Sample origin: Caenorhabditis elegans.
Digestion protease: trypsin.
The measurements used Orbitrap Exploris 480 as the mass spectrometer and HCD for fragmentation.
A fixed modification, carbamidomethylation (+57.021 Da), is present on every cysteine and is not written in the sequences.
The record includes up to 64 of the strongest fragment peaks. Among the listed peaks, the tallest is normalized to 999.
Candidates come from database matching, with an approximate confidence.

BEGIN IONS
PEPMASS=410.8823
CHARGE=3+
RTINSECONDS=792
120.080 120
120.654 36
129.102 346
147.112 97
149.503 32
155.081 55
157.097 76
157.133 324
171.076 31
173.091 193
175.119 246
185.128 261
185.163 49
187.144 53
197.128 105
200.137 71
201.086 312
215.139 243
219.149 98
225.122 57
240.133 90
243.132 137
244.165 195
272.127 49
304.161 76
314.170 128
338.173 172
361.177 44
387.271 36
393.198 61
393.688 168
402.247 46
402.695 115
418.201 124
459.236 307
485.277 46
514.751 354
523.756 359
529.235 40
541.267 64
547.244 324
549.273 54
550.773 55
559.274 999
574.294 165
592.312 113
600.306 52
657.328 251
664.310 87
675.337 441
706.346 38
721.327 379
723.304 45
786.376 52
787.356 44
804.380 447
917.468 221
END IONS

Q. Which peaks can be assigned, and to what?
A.
  175.119 y1
  304.161 y2
  418.201 y3
  547.244 y4
  675.337 y5
  338.173 y5(2+)
  804.380 y6
  402.695 y6(2+)
  917.468 y7
  459.236 y7(2+)
  523.756 y8(2+)
  559.274 y9(2+)
  185.128 b2
  314.170 b3
  529.235 y4-18
  657.328 y5-18
  786.376 y6-18
  787.356 y6-17
  393.688 y6-18(2+)
  514.751 y8-18(2+)
  157.133 a2
  173.091 internal AE-28
  201.086 internal AE
  215.139 internal EL-28
  225.122 internal EL-18
  243.132 internal EL

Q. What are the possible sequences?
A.
  IAELEKENER (confident, 99%)

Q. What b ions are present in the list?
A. b2 and b3.

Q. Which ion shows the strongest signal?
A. Ion y9(2+) is the peak at m/z 559.274: the last 9 residues (AELEKENER), charge 2+.

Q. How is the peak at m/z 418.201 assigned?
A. Identity of m/z 418.201: y3 - the last 3 residues (NER), charge 1+.